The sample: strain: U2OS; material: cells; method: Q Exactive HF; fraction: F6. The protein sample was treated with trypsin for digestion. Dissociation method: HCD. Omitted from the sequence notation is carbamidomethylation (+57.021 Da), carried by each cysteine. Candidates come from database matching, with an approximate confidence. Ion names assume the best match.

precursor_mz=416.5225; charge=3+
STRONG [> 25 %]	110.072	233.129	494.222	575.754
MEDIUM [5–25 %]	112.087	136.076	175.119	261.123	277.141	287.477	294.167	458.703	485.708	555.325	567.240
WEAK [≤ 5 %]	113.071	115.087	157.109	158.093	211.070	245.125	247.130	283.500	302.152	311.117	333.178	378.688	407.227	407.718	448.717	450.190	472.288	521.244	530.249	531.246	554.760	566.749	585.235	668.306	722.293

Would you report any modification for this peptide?
The answer is no.

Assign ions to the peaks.
175.119 → y1
378.688 → y6(2+)
458.703 → y7(2+)
494.222 → y8(2+)
575.754 → y9(2+)
261.123 → b2
157.109 → y1-H2O
158.093 → y1-NH3
531.246 → y4-NH3
668.306 → y5-NH3
450.190 → y7-NH3(2+)
485.708 → y8-NH3(2+)
567.240 → y9-NH3(2+)
233.129 → a2
110.072 → H immonium
112.087 → R-NH3 immonium
136.076 → Y immonium

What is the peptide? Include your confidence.
PYACAHCGRR
Probability correct: 99%